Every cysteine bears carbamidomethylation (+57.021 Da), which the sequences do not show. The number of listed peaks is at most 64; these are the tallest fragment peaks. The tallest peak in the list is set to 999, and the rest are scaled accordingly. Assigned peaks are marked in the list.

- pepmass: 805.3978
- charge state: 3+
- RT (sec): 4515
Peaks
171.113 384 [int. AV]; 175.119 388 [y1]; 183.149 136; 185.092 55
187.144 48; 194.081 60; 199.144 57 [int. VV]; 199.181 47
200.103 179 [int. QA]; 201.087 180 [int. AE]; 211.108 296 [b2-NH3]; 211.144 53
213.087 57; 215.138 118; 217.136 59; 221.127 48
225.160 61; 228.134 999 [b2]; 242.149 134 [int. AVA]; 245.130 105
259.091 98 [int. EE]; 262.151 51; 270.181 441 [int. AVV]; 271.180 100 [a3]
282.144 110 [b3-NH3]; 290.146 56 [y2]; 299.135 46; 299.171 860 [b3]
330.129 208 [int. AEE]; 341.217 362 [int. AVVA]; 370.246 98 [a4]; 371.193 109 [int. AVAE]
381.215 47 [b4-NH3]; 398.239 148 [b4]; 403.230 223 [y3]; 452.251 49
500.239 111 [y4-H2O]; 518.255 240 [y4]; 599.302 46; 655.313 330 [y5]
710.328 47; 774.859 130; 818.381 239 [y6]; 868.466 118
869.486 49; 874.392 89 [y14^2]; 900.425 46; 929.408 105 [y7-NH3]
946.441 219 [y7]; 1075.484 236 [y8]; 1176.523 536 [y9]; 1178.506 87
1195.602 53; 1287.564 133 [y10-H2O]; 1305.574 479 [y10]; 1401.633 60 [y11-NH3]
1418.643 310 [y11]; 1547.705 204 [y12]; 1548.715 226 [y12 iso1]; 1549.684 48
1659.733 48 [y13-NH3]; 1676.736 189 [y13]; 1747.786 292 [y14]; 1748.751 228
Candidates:
1. VQAVVAVAEELETEQYHDIDR, secure, 99%
Mods: none | Theoretical neutral mass: 2413.1761 Da | Precursor mass error: -1.9 ppm | Explained intensity: 84% | Bonds covered: 17 of 20 | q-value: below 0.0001 | Protein: Uncharacterized protein (DPMN_099624, A0A9D4R7U4) | Taxon: Dreissena polymorpha

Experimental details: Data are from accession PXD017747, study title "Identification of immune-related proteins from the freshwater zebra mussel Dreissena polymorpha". Sample organism: Dreissena polymorpha. The proteins were cleaved with trypsin. MS instrument: Q Exactive HF.